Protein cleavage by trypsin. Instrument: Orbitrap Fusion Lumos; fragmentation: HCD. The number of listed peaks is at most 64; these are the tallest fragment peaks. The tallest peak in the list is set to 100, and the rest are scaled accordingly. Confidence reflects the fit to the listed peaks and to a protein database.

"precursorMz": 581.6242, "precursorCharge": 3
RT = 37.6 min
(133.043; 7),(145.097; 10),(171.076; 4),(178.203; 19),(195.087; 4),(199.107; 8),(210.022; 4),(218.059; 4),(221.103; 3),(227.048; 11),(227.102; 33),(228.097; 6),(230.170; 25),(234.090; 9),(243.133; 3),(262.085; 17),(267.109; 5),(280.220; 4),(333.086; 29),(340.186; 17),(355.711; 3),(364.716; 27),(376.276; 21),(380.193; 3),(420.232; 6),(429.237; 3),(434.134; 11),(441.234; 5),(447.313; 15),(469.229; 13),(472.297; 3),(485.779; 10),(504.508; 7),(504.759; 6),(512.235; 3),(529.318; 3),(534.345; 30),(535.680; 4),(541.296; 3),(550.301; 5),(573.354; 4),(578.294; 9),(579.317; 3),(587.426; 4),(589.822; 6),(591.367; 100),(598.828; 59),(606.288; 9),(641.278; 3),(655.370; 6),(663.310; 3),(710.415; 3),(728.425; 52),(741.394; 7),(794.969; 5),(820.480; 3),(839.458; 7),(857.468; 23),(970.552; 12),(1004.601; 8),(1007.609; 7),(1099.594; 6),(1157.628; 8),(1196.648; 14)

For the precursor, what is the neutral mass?
1741.851 Da, from (m/z − 1.00728) × 3.

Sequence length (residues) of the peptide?
14 amino acid residues.

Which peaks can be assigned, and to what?
imm C(cam) at 133.043 | internal HG at 195.087 | internal PE-28 at 199.107 | internal C[Carbamidomethyl]G at 218.059 | internal PE at 227.102 | tag ion at 230.170 | a2 at 234.090 | internal EL at 243.133 | b2 at 262.085 | internal EH at 267.109 | internal C[Carbamidomethyl]GD at 333.086 | internal IPE at 340.186 | y5-18^2 at 355.711 | y5^2 at 364.716 | y1 at 376.276 | internal LEH at 380.193 | y6-18^2 at 420.232 | y6^2 at 429.237 | b4 at 434.134 | y2 at 447.313 | internal PELE at 469.229 | y7^2 at 485.779 | y3 at 534.345 | y8-18^2 at 541.296 | y8^2 at 550.301 | y4-18 at 573.354 | y9-18^2 at 589.822 | y4 at 591.367 | y9^2 at 598.828 | internal PELEH at 606.288 | y10^2 at 655.370 | internal PELEHG at 663.310 | y5-18 at 710.415 | y5 at 728.425 | y12^2 at 741.394 | y6-18 at 839.458 | y6 at 857.468 | y7 at 970.552 | y8 at 1099.594 | y9 at 1196.648

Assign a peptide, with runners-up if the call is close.
TC[Carbamidomethyl]GDIPELEHGSAK[TMT6plex] (confidence 99%)

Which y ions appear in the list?
y1, y2, y3, y4, y5, y6, y7, y8, y9, y10 and y12.

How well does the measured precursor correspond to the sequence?
Theory gives m/z 581.6242; the error is then 0.0 ppm.

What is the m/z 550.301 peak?
Peak m/z 550.301 -> y8^2: the last 8 residues (ELEHGSAK), charge 2+.